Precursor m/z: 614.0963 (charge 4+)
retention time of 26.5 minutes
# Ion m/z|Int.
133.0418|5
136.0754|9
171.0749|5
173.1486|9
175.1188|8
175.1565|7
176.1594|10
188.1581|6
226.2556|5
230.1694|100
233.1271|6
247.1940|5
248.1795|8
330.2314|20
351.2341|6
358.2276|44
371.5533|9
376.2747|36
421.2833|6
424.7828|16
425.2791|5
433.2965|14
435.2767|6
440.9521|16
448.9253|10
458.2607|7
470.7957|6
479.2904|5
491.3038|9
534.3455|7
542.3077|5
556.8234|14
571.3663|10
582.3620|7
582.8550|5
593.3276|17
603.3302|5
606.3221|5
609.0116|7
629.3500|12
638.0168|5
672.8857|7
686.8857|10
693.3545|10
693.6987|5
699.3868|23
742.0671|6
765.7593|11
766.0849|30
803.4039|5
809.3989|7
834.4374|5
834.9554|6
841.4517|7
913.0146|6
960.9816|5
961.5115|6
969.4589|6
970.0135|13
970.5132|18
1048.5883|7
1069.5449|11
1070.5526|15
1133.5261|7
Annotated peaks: 136.0754 = Imm-Y | 230.1694 = cleaved tag | 330.2314 = a1 | 358.2276 = b1 | 376.2747 = y1 | 424.7828 = y3++ | 440.9521 = y5+++ | 479.2904 = y6+++ | 491.3038 = y2 | 542.3077 = b3 | 609.0116 = y9+++ | 629.3500 = b4 | 638.0168 = y10+++ | 699.3868 = y12+++ | 803.4039 = b10++ | 913.0146 = y9++ | 1048.5883 = y12++ | 1133.5261 = b8
Peptide call: [TMT6plex]-QPSSPYEDK[TMT6plex]DK[TMT6plex]DK[TMT6plex]
ID confidence: 0.99
Molecular formula: C97[13C]16H181N21[15N]4O34 | Monoisotopic mass: 2452.3621 Da | Error: -2.4 ppm | Intensity explained: 46% | Protein's organism: Homo sapiens | Observed mass: 2452.356 Da

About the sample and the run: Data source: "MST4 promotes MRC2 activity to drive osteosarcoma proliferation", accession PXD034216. The sample comes from Homo sapiens. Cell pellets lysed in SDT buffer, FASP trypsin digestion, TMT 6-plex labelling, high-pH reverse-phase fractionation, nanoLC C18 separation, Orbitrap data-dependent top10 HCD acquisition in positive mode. Experimental condition: strain: SaOS-2; material: osteosarcoma cells; tmt mix: MST4 overexpression and empty vector control, three replicates each. Proteolysis was carried out with trypsin. The measurements used Orbitrap Fusion as the mass spectrometer and HCD for fragmentation.